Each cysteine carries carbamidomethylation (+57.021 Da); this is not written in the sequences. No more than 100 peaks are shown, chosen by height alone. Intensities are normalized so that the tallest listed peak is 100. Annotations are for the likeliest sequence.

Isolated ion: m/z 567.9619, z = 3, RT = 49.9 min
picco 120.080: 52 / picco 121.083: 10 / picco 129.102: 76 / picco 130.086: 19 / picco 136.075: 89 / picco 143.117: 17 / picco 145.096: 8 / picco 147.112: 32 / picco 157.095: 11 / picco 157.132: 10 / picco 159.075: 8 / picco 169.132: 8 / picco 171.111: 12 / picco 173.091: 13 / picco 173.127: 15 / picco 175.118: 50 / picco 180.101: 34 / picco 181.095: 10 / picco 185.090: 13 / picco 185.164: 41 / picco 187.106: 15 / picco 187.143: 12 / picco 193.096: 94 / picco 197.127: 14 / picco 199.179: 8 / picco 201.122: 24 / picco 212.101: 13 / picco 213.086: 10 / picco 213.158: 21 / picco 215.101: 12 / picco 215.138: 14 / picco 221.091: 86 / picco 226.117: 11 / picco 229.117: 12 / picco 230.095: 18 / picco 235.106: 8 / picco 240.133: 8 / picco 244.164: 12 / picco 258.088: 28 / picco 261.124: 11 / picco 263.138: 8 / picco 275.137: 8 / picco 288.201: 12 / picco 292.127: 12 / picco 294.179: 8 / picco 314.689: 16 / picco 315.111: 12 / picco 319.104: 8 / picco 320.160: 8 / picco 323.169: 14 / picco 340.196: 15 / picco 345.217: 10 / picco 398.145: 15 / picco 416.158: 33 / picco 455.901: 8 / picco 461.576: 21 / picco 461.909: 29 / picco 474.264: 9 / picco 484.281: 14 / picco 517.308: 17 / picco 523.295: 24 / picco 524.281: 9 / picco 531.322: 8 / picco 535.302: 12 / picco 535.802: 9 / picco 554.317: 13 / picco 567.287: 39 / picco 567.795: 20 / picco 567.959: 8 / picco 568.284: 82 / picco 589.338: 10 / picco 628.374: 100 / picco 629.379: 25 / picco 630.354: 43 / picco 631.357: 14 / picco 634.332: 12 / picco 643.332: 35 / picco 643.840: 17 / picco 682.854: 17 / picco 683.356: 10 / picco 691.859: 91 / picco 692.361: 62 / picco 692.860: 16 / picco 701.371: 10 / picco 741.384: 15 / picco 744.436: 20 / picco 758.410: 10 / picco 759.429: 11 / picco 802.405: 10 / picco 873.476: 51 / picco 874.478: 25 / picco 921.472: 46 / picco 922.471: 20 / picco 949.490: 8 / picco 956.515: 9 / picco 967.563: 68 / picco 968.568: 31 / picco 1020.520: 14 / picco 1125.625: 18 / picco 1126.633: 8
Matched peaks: y6 = 628.374, a2 = 193.096, y13(2+) = 691.859, imm Y = 136.075, b2 = 221.091, y9 = 967.563, y13(2+) M+1 = 692.361, y1 = 175.118, y12(2+) = 643.332, int(PCGT) = 416.158, y9 M+1 = 968.568, y13(3+) M+1 = 461.909, y6 M+1 = 629.379, y13(3+) = 461.576, y11 = 1125.625, y12(2+) M+1 = 643.840, y13-18(2+) = 682.854, y6(2+) = 314.689, y13(2+) M+2 = 692.860, int(PNK) = 340.196, y14(2+) = 741.384, y9(2+) = 484.281, y11-18(2+) = 554.317, int(PCG) = 315.111, y12-18(2+) = 634.332, y13-18(2+) M+1 = 683.356, y3 = 345.217, int(PNKPS) = 524.281, y5 = 531.322, precursor(3+) = 567.959, int(CGT) = 319.104, b3 = 320.160, y11 M+1 = 1126.633
Hits:
* GYVPCGTPNKPSVAVR | 99%
Modified residues: only the fixed ones; Chemical formula: C74H120N22O22S; Calculated monoisotopic mass: 1700.8668 Da; Species: Homo sapiens; Order not shown by the fragments: G1-Y2, G6-T7, P8-K10, S12-V13, A14-V15

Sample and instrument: Taxonomy: Homo sapiens. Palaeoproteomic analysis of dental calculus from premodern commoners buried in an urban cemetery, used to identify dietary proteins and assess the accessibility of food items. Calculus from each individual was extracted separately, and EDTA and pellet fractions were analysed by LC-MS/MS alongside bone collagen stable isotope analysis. The enzyme used for digestion was trypsin. Setup: Q Exactive Plus, HCD.